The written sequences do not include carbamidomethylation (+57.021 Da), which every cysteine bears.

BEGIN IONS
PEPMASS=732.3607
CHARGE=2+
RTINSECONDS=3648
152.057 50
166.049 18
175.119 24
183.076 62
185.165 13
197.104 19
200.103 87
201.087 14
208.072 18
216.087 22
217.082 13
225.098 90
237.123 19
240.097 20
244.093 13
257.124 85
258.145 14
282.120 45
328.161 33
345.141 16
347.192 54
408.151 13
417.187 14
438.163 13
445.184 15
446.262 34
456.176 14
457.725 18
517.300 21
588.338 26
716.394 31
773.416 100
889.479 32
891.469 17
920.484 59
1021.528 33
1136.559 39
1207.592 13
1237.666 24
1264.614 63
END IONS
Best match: AQGADTFGGAAAVAEK 99%
PTMs: none
Calculated mass: 1462.7052 Da
Backbone bonds with an ion: 11 of 15
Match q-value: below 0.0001
Organism: Ruegeria pomeroyi
Order not shown by the fragments: A1-Q2, G9-A10, A14-K16
Peak identities: 183.076 -> b2-17, 200.103 -> b2, 201.087 -> int AE, 217.082 -> int DT, 240.097 -> b3-17, 244.093 -> int GAD, 257.124 -> b3, 258.145 -> y2-18, 328.161 -> b4, 345.141 -> int GADT, 347.192 -> y3, 446.262 -> y4, 517.300 -> y5, 588.338 -> y6, 716.394 -> y8, 773.416 -> y9, 920.484 -> y10, 1021.528 -> y11, 1136.559 -> y12, 1207.592 -> y13, 1264.614 -> y14

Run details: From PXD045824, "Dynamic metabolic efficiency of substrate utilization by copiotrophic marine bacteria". The study's record names Alteromonas macleodii and Ruegeria pomeroyi DSS-3. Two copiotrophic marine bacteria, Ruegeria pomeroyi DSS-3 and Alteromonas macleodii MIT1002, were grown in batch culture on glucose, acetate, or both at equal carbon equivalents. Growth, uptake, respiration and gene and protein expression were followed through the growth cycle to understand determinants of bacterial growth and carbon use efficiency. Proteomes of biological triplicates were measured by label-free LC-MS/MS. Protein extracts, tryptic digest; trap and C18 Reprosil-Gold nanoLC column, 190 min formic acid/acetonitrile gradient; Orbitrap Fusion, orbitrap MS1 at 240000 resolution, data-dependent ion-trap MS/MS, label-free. Sample details: strain: DSS-3; material: cells; medium: glucose + acetate. Cleaved with trypsin. Run on Orbitrap Fusion.